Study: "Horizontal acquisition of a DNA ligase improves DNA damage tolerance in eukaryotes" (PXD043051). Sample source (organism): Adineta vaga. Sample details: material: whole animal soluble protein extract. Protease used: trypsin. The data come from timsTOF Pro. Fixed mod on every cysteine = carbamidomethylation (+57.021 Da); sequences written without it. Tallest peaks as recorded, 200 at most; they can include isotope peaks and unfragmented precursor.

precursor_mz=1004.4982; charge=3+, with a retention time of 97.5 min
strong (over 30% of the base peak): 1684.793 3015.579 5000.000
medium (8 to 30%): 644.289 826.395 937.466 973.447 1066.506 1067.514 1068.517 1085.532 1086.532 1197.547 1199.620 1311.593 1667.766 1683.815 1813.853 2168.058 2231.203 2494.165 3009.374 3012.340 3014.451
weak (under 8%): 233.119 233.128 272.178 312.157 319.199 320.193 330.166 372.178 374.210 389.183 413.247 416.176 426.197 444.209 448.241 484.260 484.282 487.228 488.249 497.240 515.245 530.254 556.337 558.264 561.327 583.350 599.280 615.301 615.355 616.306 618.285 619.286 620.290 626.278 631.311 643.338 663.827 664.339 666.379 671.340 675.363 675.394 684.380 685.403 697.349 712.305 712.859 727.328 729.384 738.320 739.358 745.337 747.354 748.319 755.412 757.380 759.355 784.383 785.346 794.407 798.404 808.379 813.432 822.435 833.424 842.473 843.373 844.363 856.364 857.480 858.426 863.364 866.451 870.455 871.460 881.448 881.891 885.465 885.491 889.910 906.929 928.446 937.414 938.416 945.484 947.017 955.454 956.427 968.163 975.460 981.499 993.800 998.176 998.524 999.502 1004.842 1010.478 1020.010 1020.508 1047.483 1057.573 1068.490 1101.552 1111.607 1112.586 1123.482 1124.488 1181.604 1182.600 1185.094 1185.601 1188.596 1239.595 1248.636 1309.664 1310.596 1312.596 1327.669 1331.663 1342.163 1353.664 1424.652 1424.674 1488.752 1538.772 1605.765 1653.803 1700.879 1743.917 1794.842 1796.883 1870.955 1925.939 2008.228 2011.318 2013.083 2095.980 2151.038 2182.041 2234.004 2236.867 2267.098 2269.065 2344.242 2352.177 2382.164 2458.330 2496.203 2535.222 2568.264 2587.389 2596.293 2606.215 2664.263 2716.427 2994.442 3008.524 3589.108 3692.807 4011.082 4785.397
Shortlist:
1) DTINAETVELLQPYLNMEDFNLETAK	firm
Mods: none
Molecular formula: C132H207N31O47S
Share of listed intensity explained: 43%
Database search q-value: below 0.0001
Matched peaks: 312.157 is b3-H2O; 319.199 is y3; 330.166 is b3; 374.210 is PYL internal; 389.183 is QPY internal; 416.176 is NAET internal; 426.197 is b4-H2O; 444.209 is b4; 448.241 is y4; 488.249 is PYLN internal; 497.240 is b5-H2O; 515.245 is b5; 561.327 is y5; 599.280 is y10²⁺; 626.278 is b6-H2O; 644.289 is b6; 675.363 is y6; 727.328 is b7-H2O; 745.337 is b7; 822.435 is y7; 826.395 is b8-H2O; 906.929 is y15²⁺; 937.466 is y8; 956.427 is b9-NH3; 973.447 is b9; 1020.010 is y17²⁺; 1020.508 is y17²⁺ 13C; 1066.506 is y9; 1086.532 is b10; 1181.604 is b11-H2O; 1182.600 is b11-H2O 13C; 1197.547 is y10; 1199.620 is b11; 1309.664 is b12-H2O; 1311.593 is y11; 1312.596 is y11 13C; 1327.669 is b12; 1424.674 is y12; 1667.766 is y14-NH3; 1684.793 is y14; 1700.879 is b15; 1794.842 is y15-H2O; 1925.939 is y16; 2151.038 is y18-NH3; 2168.058 is y18; 2568.264 is y22